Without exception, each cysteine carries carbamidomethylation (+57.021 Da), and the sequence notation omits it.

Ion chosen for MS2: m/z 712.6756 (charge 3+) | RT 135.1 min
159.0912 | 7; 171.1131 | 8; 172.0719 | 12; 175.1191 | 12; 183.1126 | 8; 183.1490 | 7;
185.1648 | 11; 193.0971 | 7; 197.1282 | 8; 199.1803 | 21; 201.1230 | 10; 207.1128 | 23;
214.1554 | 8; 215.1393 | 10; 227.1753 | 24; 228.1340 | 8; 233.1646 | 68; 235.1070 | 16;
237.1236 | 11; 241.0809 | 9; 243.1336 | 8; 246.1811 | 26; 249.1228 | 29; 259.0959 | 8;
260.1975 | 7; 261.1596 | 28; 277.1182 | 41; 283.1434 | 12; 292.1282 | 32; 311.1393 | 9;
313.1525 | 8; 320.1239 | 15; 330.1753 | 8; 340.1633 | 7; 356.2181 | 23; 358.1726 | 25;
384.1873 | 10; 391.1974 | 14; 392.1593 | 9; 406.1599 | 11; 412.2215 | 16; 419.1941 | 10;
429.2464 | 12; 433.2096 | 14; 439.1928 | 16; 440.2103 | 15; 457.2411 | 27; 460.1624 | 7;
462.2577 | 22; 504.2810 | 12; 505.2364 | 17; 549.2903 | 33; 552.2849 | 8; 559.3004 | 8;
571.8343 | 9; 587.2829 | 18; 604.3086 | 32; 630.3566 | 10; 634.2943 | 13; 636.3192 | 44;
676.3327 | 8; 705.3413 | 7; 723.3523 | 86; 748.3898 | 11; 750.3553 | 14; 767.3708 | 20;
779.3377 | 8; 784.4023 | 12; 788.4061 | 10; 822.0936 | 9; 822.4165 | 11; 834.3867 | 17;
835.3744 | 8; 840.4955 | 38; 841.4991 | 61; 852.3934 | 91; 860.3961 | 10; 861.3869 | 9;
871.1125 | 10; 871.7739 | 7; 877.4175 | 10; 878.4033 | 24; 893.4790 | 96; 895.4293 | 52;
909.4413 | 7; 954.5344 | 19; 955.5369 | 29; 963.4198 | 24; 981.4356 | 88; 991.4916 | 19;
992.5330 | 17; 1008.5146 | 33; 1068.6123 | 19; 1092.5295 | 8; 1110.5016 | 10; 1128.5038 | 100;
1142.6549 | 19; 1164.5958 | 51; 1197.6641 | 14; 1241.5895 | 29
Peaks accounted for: y2 +VK = 246.18, y4 +SE = 462.26, y5 +S = 549.29, y6 +S = 636.32, y7 +S = 723.35, y8 +E = 852.39, y9 +E = 981.44, y10 +F = 1128.50, y11 +I = 1241.59, b4 = 358.17, b5 +V = 457.24, b6 +F = 604.31, b7 +Y = 767.37, b8 +Q = 895.43, b9 +I = 1008.51, y7-H2O = 705.34, y8-H2O = 834.39, y8-NH3 = 835.37, y9-H2O = 963.42, y10-H2O = 1110.50, b4-H2O = 340.16, b5-NH3 = 440.21, b6-NH3 = 587.28, b8-H2O = 877.42, b8-NH3 = 878.40, b9-NH3 = 991.49, a4 = 330.18, a5 = 429.25, internal-IF-CO = 233.16, internal-FE-CO = 249.12, internal-IF = 261.16, internal-FE = 277.12, internal-FY-CO = 283.14, internal-YQ = 292.13, internal-FY = 311.14, internal-FEE = 406.16, internal-FYQI = 552.28
Match: VGSNVFYQIFEESSSSEVK (99%)
PTMs: none | Formula: C95H142N22O34 | Precursor error: -0.4 ppm | Cleavages seen: 13 of 18 | From protein: Gcp-like domain-containing protein (aq_082, O66494) | Protein positions: 111-129 | Organism: Aquifex aeolicus | Precursor neutral mass: 2135.005 Da

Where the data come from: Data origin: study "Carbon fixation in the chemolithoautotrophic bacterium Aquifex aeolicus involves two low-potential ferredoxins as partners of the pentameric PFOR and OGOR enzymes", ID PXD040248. Sample species: Aquifex aeolicus. The sample: strain: VF5; material: cells; medium: SME mineral medium with H2/CO2 and thiosulfate; time: late exponential phase; extract: soluble fraction. The digestion used trypsin. Instrument: Q Exactive (fragmentation by HCD).